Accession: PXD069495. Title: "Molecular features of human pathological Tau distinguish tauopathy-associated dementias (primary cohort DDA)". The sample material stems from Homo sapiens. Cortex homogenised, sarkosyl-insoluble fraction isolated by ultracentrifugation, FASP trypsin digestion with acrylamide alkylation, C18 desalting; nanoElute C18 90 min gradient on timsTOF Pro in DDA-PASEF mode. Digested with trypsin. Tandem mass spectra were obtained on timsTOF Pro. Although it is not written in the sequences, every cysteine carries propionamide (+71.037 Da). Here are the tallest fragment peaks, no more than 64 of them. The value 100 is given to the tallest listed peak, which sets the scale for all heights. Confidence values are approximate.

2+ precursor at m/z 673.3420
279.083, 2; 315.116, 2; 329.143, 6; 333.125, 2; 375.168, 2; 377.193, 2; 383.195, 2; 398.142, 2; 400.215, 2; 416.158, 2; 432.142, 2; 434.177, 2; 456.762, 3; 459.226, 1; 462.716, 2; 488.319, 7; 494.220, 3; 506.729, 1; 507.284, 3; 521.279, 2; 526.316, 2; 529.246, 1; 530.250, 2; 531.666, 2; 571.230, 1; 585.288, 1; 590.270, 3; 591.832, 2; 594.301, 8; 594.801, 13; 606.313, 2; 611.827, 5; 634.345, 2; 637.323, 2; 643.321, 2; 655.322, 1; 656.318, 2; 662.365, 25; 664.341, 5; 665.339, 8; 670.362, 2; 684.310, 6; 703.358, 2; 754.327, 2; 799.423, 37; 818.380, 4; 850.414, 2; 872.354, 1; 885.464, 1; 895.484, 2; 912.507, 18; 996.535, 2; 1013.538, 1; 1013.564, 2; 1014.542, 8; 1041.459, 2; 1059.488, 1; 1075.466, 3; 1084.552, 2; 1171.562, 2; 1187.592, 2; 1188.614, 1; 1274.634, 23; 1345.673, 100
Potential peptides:
1. ASCTLHCSILR [almost certain]
Chemical formula: C55H96N18O17S2; Share of listed intensity explained: 71%; Bonds covered: 8 of 10; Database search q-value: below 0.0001; Protein's organism: Homo sapiens
Fragment matches:
ion	m/z
b3-H2O	315.116
b3	333.125
internal CSI	375.168
y6++	400.215
b4-H2O	416.158
b4	434.177
y7++	456.762
y4	488.319
y8++	507.284
b5-H2O	529.246
y9++	594.301
a6	656.318
y5	662.365
prec-H2O++	664.341
b6	684.310
y6	799.423
y7-NH3	895.484
y7	912.507
y8-NH3	996.535
y8	1013.564
b10	1171.562
y9	1187.592
y10	1274.634
prec	1345.673